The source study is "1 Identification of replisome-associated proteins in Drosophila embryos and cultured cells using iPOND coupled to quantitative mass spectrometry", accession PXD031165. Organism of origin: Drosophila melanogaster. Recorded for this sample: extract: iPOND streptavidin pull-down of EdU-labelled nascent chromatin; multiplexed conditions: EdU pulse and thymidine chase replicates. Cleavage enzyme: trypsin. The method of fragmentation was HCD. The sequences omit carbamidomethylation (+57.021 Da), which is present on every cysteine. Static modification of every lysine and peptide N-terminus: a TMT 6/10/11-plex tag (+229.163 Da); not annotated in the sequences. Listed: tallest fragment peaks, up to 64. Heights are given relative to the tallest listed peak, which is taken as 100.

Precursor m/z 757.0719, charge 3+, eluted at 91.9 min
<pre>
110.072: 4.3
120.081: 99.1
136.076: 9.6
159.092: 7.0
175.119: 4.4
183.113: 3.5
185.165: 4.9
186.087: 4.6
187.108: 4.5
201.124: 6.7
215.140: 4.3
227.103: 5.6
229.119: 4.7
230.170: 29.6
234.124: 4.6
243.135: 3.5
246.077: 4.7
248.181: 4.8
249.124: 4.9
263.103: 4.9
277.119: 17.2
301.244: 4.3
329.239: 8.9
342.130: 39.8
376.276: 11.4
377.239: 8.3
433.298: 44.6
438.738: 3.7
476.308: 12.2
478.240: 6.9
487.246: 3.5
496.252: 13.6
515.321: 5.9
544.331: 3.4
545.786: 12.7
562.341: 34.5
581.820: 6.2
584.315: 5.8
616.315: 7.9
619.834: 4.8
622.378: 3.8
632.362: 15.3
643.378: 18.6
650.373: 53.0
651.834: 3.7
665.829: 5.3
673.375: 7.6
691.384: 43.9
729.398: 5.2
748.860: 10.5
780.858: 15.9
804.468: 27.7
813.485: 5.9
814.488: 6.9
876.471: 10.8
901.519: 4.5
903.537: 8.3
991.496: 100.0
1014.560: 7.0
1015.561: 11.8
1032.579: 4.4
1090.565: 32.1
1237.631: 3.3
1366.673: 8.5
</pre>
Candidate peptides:
1) FVSSPEDVFEVIEEGK	0.99
Calculated mass: 2268.1931 Da; Precursor mass error: +0.3 ppm; Share of listed intensity explained: 76%; Bond coverage: 13 of 15; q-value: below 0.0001
Annotated peaks:
991.496: b7
120.081: immonium F
650.373: b4
433.298: y2
691.384: y4
342.130: PED internal
562.341: y3
1090.565: b8
230.170: intact tag
804.468: y5
277.119: FE internal
632.362: b4-H2O
476.308: b2
1015.561: y7-NH3
376.276: y1
876.471: b6
1366.673: b10
903.537: y6
377.239: b1
673.375: y4-H2O
1014.560: y7-H2O
201.124: EV-CO internal
581.820: y8-NH3++
227.103: PE internal
249.124: FE-CO internal
229.119: EV internal
187.108: VS internal
1032.579: y7
215.140: IE-CO internal
622.378: a4
243.135: IE internal
544.331: y3-H2O
1237.631: b9